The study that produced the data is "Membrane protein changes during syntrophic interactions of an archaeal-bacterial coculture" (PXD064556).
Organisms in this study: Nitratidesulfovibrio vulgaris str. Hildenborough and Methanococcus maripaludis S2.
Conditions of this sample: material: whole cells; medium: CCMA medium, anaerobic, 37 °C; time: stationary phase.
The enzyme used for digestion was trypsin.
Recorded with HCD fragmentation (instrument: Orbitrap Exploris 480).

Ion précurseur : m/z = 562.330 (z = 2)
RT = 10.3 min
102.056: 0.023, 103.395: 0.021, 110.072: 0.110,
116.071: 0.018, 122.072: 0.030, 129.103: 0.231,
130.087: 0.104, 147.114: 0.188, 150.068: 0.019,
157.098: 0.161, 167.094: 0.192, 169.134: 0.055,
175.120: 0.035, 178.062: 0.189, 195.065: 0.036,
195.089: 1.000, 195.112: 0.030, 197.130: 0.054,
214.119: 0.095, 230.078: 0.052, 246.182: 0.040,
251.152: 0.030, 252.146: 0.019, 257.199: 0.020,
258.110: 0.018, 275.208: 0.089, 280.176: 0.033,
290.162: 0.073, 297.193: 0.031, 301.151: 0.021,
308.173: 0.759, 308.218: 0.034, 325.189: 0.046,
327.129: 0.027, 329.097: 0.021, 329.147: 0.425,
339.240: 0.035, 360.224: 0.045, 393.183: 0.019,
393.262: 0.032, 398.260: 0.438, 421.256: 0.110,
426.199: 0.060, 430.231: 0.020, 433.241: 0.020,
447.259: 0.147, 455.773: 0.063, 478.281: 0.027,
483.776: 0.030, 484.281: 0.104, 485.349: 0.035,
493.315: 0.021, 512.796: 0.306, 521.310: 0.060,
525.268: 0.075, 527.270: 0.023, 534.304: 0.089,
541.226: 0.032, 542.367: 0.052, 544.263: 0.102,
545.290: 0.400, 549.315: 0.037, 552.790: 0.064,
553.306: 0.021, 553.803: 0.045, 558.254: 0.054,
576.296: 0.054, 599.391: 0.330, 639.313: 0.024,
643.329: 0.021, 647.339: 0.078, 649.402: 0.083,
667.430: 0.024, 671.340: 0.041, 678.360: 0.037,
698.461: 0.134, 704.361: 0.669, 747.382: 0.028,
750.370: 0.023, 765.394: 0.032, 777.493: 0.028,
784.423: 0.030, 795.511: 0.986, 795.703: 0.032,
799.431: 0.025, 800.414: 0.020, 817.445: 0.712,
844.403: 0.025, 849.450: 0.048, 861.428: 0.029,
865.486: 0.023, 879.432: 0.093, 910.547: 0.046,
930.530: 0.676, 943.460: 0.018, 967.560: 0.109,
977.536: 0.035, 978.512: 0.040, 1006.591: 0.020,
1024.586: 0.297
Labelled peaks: [(147.11, "y(1) +K"), (275.21, "y(2) +K"), (485.35, "y(4) +PI"), (542.37, "y(5) +G"), (599.39, "y(6) +G"), (698.46, "y(7) +V"), (795.51, "y(8) +P"), (398.26, "y(8)^2"), (910.55, "y(9) +D"), (455.77, "y(9)^2"), (967.56, "y(10) +G"), (484.28, "y(10)^2"), (1024.59, "y(11) +G"), (512.80, "y(11)^2"), (157.10, "b(2) +VG"), (214.12, "b(3) +G"), (329.15, "b(4) +D"), (426.20, "b(5) +P"), (525.27, "b(6) +V"), (639.31, "b(8) +GG"), (849.45, "b(10) +PI"), (977.54, "b(11) +K"), (130.09, "y(1)-NH3"), (257.20, "y(2)-H2O"), (447.26, "y(9)-NH3^2"), (129.10, "a(2)"), (301.15, "a(4)"), (230.08, "GGD internal"), (325.19, "GGPI internal"), (327.13, "GGDP internal"), (339.24, "PIK internal"), (521.31, "PVGGPI internal")]
Peptide candidates:
#1 VGGDPVGGPIKK: 99%
Mods: none; Bond coverage: 10 of 11; Taxon: Methanococcus maripaludis; Measured neutral mass: 1122.645 Da
Apparently also in the isolation window: GHLIGAESNVK [z=2] - b(2) 195.09, y(2) 246.18, b(3) 308.17, y(3) 360.22, b(4) 421.26, b(5) 478.28, b(6) 549.32, y(6) 647.34, b(7) 678.36, y(7) 704.36, b(8) 765.39, y(8) 817.45, b(9) 879.43, y(9) 930.53